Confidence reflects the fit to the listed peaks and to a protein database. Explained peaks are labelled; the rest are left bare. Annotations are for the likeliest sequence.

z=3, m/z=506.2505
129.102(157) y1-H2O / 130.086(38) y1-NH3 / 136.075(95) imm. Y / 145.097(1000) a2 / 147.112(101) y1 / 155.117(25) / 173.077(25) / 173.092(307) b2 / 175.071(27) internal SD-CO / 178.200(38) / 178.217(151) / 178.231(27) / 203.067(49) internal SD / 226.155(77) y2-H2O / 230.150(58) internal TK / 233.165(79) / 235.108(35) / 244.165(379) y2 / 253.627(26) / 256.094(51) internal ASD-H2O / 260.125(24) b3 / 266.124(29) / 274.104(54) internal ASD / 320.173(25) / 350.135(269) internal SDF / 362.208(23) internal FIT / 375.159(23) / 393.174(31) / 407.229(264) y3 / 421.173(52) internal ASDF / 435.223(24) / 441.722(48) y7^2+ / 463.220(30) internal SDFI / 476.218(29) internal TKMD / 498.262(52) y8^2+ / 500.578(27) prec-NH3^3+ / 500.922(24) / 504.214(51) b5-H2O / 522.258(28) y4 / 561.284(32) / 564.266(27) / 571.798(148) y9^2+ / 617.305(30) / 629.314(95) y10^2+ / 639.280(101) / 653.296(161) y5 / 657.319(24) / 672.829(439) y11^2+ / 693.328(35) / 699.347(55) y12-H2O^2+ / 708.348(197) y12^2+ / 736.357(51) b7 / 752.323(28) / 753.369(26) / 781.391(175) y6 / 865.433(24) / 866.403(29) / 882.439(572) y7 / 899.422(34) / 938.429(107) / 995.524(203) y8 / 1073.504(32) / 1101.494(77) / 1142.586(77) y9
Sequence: TASDFITKMDYPK [99%]
Modified residues: none; Calculated monoisotopic mass: 1515.7279 Da; Precursor mass error: +1.1 ppm

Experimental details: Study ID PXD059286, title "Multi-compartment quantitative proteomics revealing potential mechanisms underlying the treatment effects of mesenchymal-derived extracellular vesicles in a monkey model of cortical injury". organism=Macaca mulatta. Sample details: material: depleted plasma; health: cortical injury of primary motor cortex; time: 14 days after injury (before second infusion). Digest: trypsin. The instrument was Orbitrap Fusion Lumos, and the fragmentation method was HCD.